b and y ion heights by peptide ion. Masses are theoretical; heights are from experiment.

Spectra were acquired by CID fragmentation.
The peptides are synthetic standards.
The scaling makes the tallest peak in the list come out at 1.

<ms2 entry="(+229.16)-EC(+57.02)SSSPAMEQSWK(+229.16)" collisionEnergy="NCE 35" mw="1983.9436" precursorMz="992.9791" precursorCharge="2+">
<productMz>1626.745 1609.682 1466.715 1423.603 1379.683 1336.571 1292.651 1208.512 1205.619 1108.566 1079.470 1037.529 948.429 906.488 877.392 813.876 780.340 777.446 693.307 649.387 606.275 603.313 562.355 519.243 376.276 359.213</productMz>
<relInt>0.16 0.11 0.15 0.16 0.20 0.22 0.26 0.42 1.00 0.09 0.22 0.23 0.40 0.31 0.03 0.01 0.58 0.38 0.32 0.34 0.13 0.02 0.26 0.11 0.25 0.15</relInt>
<ion>"y12" "b12" "y11" "b11" "y10" "b10" "y9" "b9" "y8" "y7" "b8" "y6" "b7" "y5" "b6" "y12²⁺" "b5" "y4" "b4" "y3" "b3" "y8²⁺" "y2" "b2" "y1" "b1"</ion>
</ms2>

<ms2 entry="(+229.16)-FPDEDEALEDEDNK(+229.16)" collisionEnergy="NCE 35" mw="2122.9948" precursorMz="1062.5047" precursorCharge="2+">
<productMz>1748.734 1747.771 1650.718 1634.691 1535.691 1519.664 1406.648 1390.621 1291.621 1275.594 1162.579 1146.552 1091.542 1033.468 978.458 962.430 849.415 833.388 825.863 734.388 718.361 703.828 646.314 605.346 589.318 490.319 474.291 377.239 376.276</productMz>
<relInt>0.33 0.60 0.03 0.61 0.49 0.13 0.19 0.60 0.61 0.26 0.25 0.17 0.20 0.22 0.24 0.40 0.36 1.00 0.02 0.60 0.12 0.09 0.01 0.15 0.82 0.82 0.04 0.38 0.17</relInt>
<ion>"b13" "y13" "y12" "b12" "y11" "b11" "y10" "b10" "y9" "b9" "y8" "b8" "y7" "b7" "y6" "b6" "y5" "b5" "y12²⁺" "y4" "b4" "y10²⁺" "y9²⁺" "y3" "b3" "y2" "b2" "b1" "y1"</ion>
</ms2>

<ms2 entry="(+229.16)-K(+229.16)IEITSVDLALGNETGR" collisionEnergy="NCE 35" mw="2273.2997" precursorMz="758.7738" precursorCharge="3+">
<productMz>1457.898 1445.759 1344.814 1332.675 1231.628 1229.787 1144.596 1130.719 1050.601 1045.527 1043.687 1022.091 971.567 942.639 930.500 907.045 850.024 829.555 821.513 817.416 764.971 746.379 729.453 723.383 700.512 672.911 633.295 615.397 587.428 576.274 565.863 523.267 522.347 471.823 462.231 415.281 350.760 333.188 294.218</productMz>
<relInt>0.01 0.04 0.02 0.06 0.07 0.01 0.07 0.02 0.06 0.26 0.03 0.04 0.10 0.04 0.27 0.04 0.08 0.04 0.25 0.29 0.38 0.32 0.62 0.01 0.02 1.00 0.45 0.25 0.03 0.07 0.31 0.08 0.16 0.11 0.02 0.33 0.02 0.06 0.03</relInt>
<ion>"b9" "y14" "b8" "y13" "y12" "b7" "y11" "b6" "b16²⁺" "y10" "b5" "b15²⁺" "b14²⁺" "b4" "y9" "b13²⁺" "b12²⁺" "b3" "b11²⁺" "y8" "b10²⁺" "y7" "b9²⁺" "y14²⁺" "b2" "b8²⁺" "y6" "b7²⁺" "b1" "y5" "b6²⁺" "y10²⁺" "b5²⁺" "b4²⁺" "y4" "b3²⁺" "b2²⁺" "y3" "b1²⁺"</ion>
</ms2>

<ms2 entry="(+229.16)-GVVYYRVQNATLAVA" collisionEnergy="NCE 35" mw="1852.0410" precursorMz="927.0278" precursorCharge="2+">
<productMz>1664.932 1480.811 1467.795 1379.763 1368.727 1205.664 1194.683 1042.600 886.499 882.504 832.970 811.455 797.451 787.431 783.936 740.909 734.401 690.385 684.867 654.867 648.392 597.845 485.328 386.260 287.192</productMz>
<relInt>0.01 0.01 0.02 0.01 0.02 0.02 0.02 0.02 0.06 0.38 1.00 0.05 0.22 0.01 0.03 0.14 0.02 0.04 0.02 0.03 0.03 0.02 0.04 0.02 0.01</relInt>
<ion>"b13" "b11" "y13" "b10" "y12" "y11" "b8" "y10" "y9" "b14²⁺" "b13²⁺" "b5" "b12²⁺" "y8" "y14²⁺" "b11²⁺" "y13²⁺" "b10²⁺" "y12²⁺" "b9²⁺" "b4" "b8²⁺" "b3" "b2" "b1"</ion>
</ms2>

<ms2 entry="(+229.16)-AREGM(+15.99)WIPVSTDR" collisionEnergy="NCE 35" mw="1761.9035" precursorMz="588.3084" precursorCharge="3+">
<productMz>794.903 731.859 674.347 643.372 577.294 545.289 488.747 478.226 175.119</productMz>
<relInt>1.00 0.10 0.80 0.20 0.10 0.40 0.20 0.10 0.10</relInt>
<ion>"b12²⁺" "y12²⁺" "y6" "b4" "y5" "b7²⁺" "b6²⁺" "y4" "y1"</ion>
</ms2>

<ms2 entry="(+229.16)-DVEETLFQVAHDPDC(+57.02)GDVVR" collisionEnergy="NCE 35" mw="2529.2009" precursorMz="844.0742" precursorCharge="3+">
<productMz>1614.733 1613.801 1361.715 1339.606 1290.678 1240.537 1191.609 1178.552 1169.500 1129.018 1093.513 1079.483 1063.551 1043.979 1032.442 1021.970 979.457 917.415 916.482 914.936 913.444 820.362 807.404 803.398 749.891 734.336 705.335 702.351 670.307 620.772 585.254 573.308 545.304 444.266 373.256 345.197</productMz>
<relInt>0.02 0.01 0.17 0.05 0.12 0.14 0.13 0.08 0.19 0.06 0.04 0.21 0.13 0.01 0.24 0.02 0.04 0.90 0.27 0.04 0.30 0.02 1.00 0.12 0.12 0.02 0.31 0.07 0.06 0.10 0.14 0.05 0.03 0.03 0.09 0.02</relInt>
<ion>"y14" "b12" "b10" "y12" "b9" "y11" "b8" "b19²⁺" "y10" "b18²⁺" "y19²⁺" "b17²⁺" "b7" "y18²⁺" "y9" "b16²⁺" "y17²⁺" "y8" "b6" "y16²⁺" "b14²⁺" "y7" "b12²⁺" "b5" "b11²⁺" "y13²⁺" "y6" "b4" "y12²⁺" "y11²⁺" "y10²⁺" "b3" "y5" "b2" "y3" "b1"</ion>
</ms2>

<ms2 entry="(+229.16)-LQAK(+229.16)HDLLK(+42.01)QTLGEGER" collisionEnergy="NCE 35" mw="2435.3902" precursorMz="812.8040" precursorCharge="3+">
<productMz>1537.797 1400.738 1377.862 1285.711 1264.778 1172.627 1151.694 1131.646 1067.125 1059.543 1047.579 1038.615 1036.667 983.550 974.093 948.031 945.582 899.608 889.437 838.517 774.487 769.402 761.379 700.873 689.435 660.331 643.359 632.893 586.817 576.351 547.247 542.350 530.275 518.837 490.226 471.313 450.308 361.183 343.254 330.669</productMz>
<relInt>0.03 0.04 0.02 0.30 0.02 0.09 0.05 0.26 0.03 0.16 0.11 0.26 0.03 0.08 0.09 0.08 0.09 0.08 0.18 0.11 0.33 0.12 0.21 0.03 0.26 0.11 0.04 0.14 0.05 1.00 0.14 0.03 0.03 0.09 0.13 0.05 0.06 0.08 0.07 0.01</relInt>
<ion>"y13" "y12" "b8" "y11" "b7" "y10" "b6" "b16²⁺" "b15²⁺" "y9" "y16²⁺" "b14²⁺" "b5" "y15²⁺" "b13²⁺" "y14²⁺" "b12²⁺" "b4" "y8" "b10²⁺" "b9²⁺" "y13²⁺" "y7" "y12²⁺" "b8²⁺" "y6" "y11²⁺" "b7²⁺" "y10²⁺" "b6²⁺" "y5" "b3" "y9²⁺" "b5²⁺" "y4" "b2" "b4²⁺" "y3" "b1" "y6²⁺"</ion>
</ms2>